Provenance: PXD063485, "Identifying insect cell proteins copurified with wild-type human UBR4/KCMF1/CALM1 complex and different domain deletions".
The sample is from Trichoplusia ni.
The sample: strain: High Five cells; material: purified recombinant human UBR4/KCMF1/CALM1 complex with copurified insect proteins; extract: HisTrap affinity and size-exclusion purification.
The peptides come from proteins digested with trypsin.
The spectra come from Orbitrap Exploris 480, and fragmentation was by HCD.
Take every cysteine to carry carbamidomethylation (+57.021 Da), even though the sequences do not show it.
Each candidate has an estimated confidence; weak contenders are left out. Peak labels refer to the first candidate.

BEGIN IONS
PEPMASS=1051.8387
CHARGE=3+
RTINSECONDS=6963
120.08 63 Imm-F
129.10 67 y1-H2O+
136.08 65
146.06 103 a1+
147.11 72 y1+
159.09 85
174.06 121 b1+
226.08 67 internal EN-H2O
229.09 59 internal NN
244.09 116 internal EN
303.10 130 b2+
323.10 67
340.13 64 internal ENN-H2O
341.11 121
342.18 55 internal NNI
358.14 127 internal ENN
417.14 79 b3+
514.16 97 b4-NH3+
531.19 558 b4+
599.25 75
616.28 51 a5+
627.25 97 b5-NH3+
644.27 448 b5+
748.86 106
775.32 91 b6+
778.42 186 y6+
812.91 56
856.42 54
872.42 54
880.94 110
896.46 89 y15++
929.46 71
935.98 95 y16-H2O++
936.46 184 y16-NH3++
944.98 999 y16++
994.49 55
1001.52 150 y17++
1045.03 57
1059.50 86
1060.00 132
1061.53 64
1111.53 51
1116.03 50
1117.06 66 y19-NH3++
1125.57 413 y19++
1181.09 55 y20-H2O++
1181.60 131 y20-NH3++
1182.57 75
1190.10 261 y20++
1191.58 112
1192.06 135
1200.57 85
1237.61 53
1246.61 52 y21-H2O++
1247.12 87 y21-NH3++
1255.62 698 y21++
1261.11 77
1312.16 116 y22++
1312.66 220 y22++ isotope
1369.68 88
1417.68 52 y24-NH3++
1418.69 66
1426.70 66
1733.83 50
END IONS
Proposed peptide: (+42.01)-MENNIMEFTLPPAPRGLCFDRNDFVK [0.90]
Mods: acetylation on the N-terminus
Elemental formula: C139H213N37O41S3
Mass error: +1.9 ppm
Matched intensity: 74%
Protein: Conserved oligomeric Golgi complex subunit 2 (LOC113498660, A0A7E5W2Q7)
Protein positions: 1-26